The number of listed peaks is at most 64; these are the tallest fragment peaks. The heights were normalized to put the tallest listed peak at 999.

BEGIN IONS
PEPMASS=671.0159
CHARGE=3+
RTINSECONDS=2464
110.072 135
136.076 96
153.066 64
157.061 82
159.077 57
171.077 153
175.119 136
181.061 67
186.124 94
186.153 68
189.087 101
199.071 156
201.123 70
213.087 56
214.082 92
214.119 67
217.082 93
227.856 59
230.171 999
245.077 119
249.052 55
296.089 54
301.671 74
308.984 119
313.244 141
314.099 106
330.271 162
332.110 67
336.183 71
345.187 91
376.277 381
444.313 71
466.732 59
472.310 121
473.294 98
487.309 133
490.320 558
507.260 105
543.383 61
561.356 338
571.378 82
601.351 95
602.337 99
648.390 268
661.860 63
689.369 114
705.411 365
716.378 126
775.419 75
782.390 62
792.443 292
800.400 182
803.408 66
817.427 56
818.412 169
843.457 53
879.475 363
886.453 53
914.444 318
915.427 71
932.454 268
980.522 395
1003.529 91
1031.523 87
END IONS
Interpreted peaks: 376.277 y1 +K[TMT6plex], 490.320 y2 +N, 561.356 y3 +A, 648.390 y4 +S, 705.411 y5 +G, 792.443 y6 +S, 879.475 y7 +S, 980.522 y8 +T, 217.082 b2 +ES, 332.110 b3 +D, 818.412 b5 +EK[TMT6plex], 932.454 b6 +N, 466.732 b6(2+), 1031.523 b7 +V, 472.310 y2-H2O, 473.294 y2-NH3, 775.419 y6-NH3, 199.071 b2-H2O, 314.099 b3-H2O, 800.400 b5-H2O, 914.444 b6-H2O, 915.427 b6-NH3, 507.260 b7-H2O(2+), 189.087 a2, 1003.529 a7, 159.077 int SA, 186.124 int NV-CO, 201.123 int VT, 214.119 int NV, 245.077 int DE, 487.309 int EK[TMT6plex], 571.378 int K[TMT6plex]NV, 601.351 int EK[TMT6plex]N, 602.337 int DEK[TMT6plex], 689.369 int SDEK[TMT6plex], 716.378 int DEK[TMT6plex]N, 230.171 whole tag
What it could be: {"ESDEK[TMT6plex]NVTSSGSANK[TMT6plex]": 0.99}
Chemical formula: C76[13C]8H141N21[15N]2O33; Calculated monoisotopic mass: 2010.0271 Da; Error: -0.6 ppm; Cleavages seen: 12 of 14; From protein: Cyclin-dependent kinase 12 (Cdk12, Q9VP22); Location: 715-729; Organism: Drosophila melanogaster; Order taken from the database: E1-S2, E4-K5

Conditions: The sample material stems from Drosophila melanogaster. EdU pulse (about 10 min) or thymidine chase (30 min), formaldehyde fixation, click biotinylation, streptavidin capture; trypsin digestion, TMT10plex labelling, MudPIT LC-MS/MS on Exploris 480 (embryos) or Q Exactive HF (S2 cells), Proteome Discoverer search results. Sample details: extract: iPOND streptavidin pull-down of EdU-labelled nascent chromatin; multiplexed conditions: EdU pulse and thymidine chase replicates. The digest was prepared with trypsin. Which fragmentation method? HCD.